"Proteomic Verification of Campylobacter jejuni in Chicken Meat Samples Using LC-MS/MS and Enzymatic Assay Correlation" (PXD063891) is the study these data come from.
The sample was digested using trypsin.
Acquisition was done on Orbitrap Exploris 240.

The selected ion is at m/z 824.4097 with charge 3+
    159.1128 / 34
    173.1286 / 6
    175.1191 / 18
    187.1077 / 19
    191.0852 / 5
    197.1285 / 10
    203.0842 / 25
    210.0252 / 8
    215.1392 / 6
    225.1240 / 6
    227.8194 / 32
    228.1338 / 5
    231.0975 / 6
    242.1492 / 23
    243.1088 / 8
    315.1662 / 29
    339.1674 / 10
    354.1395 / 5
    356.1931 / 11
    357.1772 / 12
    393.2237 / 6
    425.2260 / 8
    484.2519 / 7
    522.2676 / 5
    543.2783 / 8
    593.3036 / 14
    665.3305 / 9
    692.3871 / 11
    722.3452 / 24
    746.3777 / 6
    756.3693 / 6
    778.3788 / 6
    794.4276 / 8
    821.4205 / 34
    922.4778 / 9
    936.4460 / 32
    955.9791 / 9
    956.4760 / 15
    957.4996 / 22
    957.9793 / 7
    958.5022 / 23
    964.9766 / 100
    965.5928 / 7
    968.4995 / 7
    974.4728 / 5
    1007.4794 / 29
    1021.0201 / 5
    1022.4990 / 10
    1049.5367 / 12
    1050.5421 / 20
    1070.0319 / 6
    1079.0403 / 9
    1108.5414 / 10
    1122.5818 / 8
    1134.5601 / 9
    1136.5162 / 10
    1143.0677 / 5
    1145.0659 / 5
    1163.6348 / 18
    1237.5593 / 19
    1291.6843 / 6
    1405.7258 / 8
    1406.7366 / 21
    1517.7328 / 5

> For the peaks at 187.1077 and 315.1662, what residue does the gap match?
The residue mass of glutamine (Q) is 128.0586, which matches the gap of 128.0585.

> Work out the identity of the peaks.
159.1128 → a2
175.1191 → y1
187.1077 → b2
197.1285 → internal LT-H2O
215.1392 → internal LT
228.1338 → internal VQ
231.0975 → internal TE
242.1492 → internal QL
315.1662 → b3
357.1772 → internal QLD
393.2237 → y3
425.2260 → internal PGRN
484.2519 → b9^2
522.2676 → y4
543.2783 → b5
593.3036 → y5
722.3452 → y6
821.4205 → y7
936.4460 → y8
955.9791 → y18-H2O^2
956.4760 → y18-NH3^2
964.9766 → y18^2
1007.4794 → y9
1022.4990 → y19^2
1070.0319 → y20-H2O^2
1079.0403 → y20^2
1134.5601 → y21-NH3^2
1136.5162 → y10
1143.0677 → y21^2
1237.5593 → y11

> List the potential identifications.
SVQLDPGRNPGLTEADVEAEFAR
Assignment confidence: 0.99
Other candidates: n/a

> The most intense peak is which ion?
The ion y18^2 gives the peak at m/z 964.9766; it corresponds to the last 18 residues (PGRNPGLTEADVEAEFAR), charge 2+.